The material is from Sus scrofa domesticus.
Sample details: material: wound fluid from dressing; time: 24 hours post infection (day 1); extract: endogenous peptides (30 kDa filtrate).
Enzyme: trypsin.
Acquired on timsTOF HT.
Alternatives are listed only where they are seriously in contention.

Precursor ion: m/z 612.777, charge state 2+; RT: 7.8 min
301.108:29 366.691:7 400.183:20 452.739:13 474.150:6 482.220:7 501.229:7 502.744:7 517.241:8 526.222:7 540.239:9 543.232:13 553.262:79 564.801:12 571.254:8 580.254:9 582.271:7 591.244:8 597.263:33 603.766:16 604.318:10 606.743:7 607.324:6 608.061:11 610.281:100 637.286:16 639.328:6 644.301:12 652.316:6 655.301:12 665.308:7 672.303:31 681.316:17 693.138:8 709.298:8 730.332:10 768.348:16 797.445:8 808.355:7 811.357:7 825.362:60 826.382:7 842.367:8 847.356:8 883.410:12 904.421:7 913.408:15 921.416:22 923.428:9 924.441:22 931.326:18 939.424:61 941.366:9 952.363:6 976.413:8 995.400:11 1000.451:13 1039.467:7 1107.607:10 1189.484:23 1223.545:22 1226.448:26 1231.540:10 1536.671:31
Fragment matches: {"553.262": "y_5", "681.316": "y_6", "768.348": "y_7", "825.362": "y_8", "400.183": "b_5", "672.303": "b_8", "808.355": "y_8-NH3", "904.421": "y_9-H2O", "526.222": "b_7-H2O", "644.301": "a_8", "603.766": "prec-H2O++", "517.241": "internal PGSQF"}
Proposed sequence: SASGPGSQFASTQ
Chance of being right: 0.60
Could also be: nothing close